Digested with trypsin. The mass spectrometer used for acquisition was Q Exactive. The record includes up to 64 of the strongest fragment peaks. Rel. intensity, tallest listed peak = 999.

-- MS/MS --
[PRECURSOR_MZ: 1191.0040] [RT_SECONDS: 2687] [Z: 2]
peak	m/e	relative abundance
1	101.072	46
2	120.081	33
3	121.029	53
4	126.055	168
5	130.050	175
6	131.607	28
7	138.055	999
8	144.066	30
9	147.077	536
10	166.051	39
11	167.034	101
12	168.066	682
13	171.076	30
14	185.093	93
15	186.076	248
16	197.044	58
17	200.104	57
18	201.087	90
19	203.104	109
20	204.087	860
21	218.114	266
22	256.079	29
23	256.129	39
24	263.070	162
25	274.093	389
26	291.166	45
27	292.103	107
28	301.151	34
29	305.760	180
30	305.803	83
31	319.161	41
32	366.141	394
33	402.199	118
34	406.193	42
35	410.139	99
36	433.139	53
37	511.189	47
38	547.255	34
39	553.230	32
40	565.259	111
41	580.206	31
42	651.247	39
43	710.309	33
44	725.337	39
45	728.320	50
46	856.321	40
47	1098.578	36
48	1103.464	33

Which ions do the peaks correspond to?
Imm-Q (101.072) | Imm-F (120.081) | y1-NH3 (130.050) | y1 (147.077) | b2-H2O (185.093) | y2-H2O (200.104) | y2-NH3 (201.087) | b2 (203.104) | y2 (218.114) | b3-H2O (256.129) | y3-H2O (301.151) | y3 (319.161) | b4 (402.199) | y4 (406.193) | int. FDM[Oxidation] (410.139) | int. TFDM[Oxidation] (511.189) | b5-H2O (547.255) | y5 (553.230) | b5 (565.259) | b6-H2O (710.309) | b6 (728.320) | b9 (1103.464)

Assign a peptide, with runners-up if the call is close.
TTAQYYLDM[Oxidation]NTFTFDM[Oxidation]STAQ
Estimated probability: 0.99

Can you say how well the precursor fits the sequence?
By calculation the m/z is 1191.0010, which means an error of +2.5 ppm.